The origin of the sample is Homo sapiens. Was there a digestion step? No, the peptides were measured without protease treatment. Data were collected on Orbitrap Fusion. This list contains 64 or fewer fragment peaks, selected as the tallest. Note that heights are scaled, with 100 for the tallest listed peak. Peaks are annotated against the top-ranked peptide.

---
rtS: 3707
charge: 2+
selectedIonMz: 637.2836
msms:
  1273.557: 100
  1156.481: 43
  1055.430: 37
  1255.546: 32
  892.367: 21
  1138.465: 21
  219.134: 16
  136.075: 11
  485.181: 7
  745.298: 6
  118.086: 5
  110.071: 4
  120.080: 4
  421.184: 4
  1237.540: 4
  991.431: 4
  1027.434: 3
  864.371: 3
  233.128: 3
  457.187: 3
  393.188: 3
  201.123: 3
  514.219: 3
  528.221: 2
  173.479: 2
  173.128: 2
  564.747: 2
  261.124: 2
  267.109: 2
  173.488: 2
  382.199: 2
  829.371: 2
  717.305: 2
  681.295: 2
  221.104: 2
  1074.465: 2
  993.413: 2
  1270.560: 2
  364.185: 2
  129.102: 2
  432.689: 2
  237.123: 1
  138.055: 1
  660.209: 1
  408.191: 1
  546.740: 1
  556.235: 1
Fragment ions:
m/z 118.086: y1
m/z 219.134: y2
m/z 382.199: y3
m/z 485.181: b4
m/z 745.298: b6
m/z 892.367: b7
m/z 1055.430: b8
m/z 528.221: b8(2+)
m/z 1156.481: b9
m/z 201.123: y2-H2O
m/z 364.185: y3-H2O
m/z 421.184: b4-CH4SO
m/z 681.295: b6-CH4SO
m/z 991.431: b8-CH4SO
m/z 1138.465: b9-H2O
m/z 457.187: a4
m/z 717.305: a6
m/z 864.371: a7
m/z 1027.434: a8
m/z 1273.557: prec
m/z 233.128: int(PY-CO)
m/z 261.124: int(PY)
m/z 267.109: int(EH)
m/z 408.191: int(PYF)
m/z 110.071: immonium H
m/z 120.080: immonium F
m/z 136.075: immonium Y
Assignment: AM(ox)EHPYFYTV
Est. probability: 0.99
PTMs: oxidation on M2 | Calculated mass: 1272.5485 Da | Matched intensity: 82% | Cleavages seen: 5 of 9